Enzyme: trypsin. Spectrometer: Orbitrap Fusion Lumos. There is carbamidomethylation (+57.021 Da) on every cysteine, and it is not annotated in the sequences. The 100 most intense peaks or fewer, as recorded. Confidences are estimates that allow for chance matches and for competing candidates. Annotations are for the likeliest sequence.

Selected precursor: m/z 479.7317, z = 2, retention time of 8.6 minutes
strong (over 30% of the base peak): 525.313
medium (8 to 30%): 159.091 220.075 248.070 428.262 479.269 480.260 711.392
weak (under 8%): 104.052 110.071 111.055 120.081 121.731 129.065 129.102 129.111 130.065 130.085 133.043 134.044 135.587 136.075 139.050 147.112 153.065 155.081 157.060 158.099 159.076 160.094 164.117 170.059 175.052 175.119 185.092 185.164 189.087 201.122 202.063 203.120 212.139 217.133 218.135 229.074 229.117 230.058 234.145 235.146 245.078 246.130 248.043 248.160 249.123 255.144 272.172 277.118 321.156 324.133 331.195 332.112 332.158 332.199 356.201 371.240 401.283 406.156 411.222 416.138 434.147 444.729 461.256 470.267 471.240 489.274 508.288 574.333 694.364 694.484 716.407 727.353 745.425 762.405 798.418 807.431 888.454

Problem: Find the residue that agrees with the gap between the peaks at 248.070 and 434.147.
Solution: Gap: 186.077 | Match: tryptophan (W) | Residue mass: 186.079

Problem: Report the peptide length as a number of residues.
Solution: Peptide length = 8 residues.

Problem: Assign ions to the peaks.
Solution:
525.313  y5
159.091  imm. W
711.392  y6
248.070  b2
220.075  a2
428.262  y4
416.138  b3-H2O
255.144  y2-NH3
272.172  y2
798.418  y7
230.058  b2-H2O
133.043  a1
434.147  b3
175.119  y1
694.364  y6-NH3
160.094  imm. W isotope
155.081  int PG
508.288  y5-NH3
371.240  y3
406.156  a3
356.201  y6 2+
134.044  a1 isotope

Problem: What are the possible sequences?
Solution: CSWPGVPR
Confidence: 0.99

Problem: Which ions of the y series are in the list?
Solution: y1, y2, y3, y4, y5, y6 and y7.

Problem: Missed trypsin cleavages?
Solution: Zero missed sites.

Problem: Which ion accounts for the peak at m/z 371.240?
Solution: The peak at m/z 371.240 is the ion y3, which here means the last 3 residues (VPR), charge 1+.